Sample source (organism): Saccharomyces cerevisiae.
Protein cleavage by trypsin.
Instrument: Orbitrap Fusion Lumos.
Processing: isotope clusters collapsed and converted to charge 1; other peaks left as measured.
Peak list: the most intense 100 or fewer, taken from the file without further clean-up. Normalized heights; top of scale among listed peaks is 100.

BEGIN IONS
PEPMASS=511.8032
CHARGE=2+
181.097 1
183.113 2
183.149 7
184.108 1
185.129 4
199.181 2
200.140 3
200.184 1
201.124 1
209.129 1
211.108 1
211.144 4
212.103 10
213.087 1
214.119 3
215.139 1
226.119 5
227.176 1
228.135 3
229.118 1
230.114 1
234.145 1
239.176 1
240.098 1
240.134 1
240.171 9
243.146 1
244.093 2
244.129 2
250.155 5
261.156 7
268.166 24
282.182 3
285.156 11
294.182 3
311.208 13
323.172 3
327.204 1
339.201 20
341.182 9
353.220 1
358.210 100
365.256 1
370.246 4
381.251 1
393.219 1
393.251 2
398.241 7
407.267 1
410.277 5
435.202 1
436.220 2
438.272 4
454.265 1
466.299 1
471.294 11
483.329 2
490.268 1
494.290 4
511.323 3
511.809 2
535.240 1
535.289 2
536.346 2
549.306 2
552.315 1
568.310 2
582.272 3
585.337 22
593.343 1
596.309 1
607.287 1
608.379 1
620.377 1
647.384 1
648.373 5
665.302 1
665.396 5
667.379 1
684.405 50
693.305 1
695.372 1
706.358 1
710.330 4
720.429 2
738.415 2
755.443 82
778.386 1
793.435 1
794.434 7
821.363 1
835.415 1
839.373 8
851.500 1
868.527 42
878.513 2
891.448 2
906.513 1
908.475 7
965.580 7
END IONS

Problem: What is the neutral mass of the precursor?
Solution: 1021.592 Da, where the mass equals 2 times (m/z − 1.00728).

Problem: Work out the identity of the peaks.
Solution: 261.156 y2 +NK, 358.210 y3 +P, 471.294 y4 +I, 585.337 y5 +N, 684.405 y6 +V, 755.443 y7 +A, 868.527 y8 +L, 965.580 y9 +P, 268.166 b3 +GPL, 339.201 b4 +A, 438.272 b5 +V, 552.315 b6 +N, 665.396 b7 +I, 243.146 y2-H2O, 244.129 y2-NH3, 341.182 y3-NH3, 454.265 y4-NH3, 568.310 y5-NH3, 667.379 y6-NH3, 738.415 y7-NH3, 851.500 y8-NH3, 250.155 b3-H2O, 535.289 b6-NH3, 647.384 b7-H2O, 648.373 b7-NH3, 240.171 a3, 311.208 a4, 410.277 a5, 511.809 parent++, 183.149 int(PL-CO), 184.108 int(PN-CO), 185.129 int(LA), 200.140 int(NI-CO), 211.144 int(PL), 212.103 int(PN), 214.119 int(VN), 228.135 int(NI), 282.182 int(PLA), 285.156 int(AVN), 327.204 int(VNI), 381.251 int(PLAV), 398.241 int(LAVN), 608.379 int(PLAVNI)

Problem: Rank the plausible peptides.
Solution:
  GPLAVNIPNK: very strong